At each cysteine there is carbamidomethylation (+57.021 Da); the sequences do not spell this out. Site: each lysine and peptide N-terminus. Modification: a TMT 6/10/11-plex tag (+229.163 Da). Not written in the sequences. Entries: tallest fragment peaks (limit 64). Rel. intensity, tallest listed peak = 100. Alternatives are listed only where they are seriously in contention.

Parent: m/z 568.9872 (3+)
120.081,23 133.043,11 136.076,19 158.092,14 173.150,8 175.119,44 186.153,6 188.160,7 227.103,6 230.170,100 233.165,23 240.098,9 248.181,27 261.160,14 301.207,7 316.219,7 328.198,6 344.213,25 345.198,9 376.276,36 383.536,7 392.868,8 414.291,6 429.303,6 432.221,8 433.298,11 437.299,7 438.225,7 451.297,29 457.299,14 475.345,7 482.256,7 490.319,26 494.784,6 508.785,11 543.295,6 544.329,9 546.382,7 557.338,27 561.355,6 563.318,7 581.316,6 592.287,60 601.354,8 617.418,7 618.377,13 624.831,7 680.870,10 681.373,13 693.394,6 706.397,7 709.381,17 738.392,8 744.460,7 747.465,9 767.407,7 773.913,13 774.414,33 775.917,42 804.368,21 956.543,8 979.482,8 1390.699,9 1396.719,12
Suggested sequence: NISKPDSCGLR
Reliability: near certain, 99%
Alternatives: n/a
Modifications: only the fixed ones; Elemental formula: C66[13C]8H127N19[15N]2O22S; Error: +0.2 ppm; Bonds covered: 8 of 10; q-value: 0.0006; Source protein: Microtubule-associated tumor suppressor 1 (MTUS1, Q9ULD2)
Annotated peaks: C(cam) immonium at 133.043, y1-NH3 at 158.092, y1 at 175.119, whole tag at 230.170, a1 at 316.219, y3-NH3 at 328.198, b1 at 344.213, a2 at 429.303, b4(2+) at 451.297, b2 at 457.299, b3 at 544.329, b6(2+) at 557.338, precursor-NH3(3+) at 563.318, y8(2+) at 581.316, y5 at 592.287, y9(2+) at 624.831, b8(2+) at 680.870, y10(2+) at 681.373, b9(2+) at 709.381, y7 at 804.368

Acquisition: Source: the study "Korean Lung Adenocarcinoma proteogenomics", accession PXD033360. The sample analysed here came from Homo sapiens. Recorded for this sample: material: lung tissue; clinical group: never-smoker lung adenocarcinoma without EGFR or ALK alteration; extract: tryptic peptides, high-pH reversed-phase fraction, global proteome; fraction: 9. Proteolysis was carried out with trypsin. The fragmentation method was HCD, and the measurements were made on Q Exactive.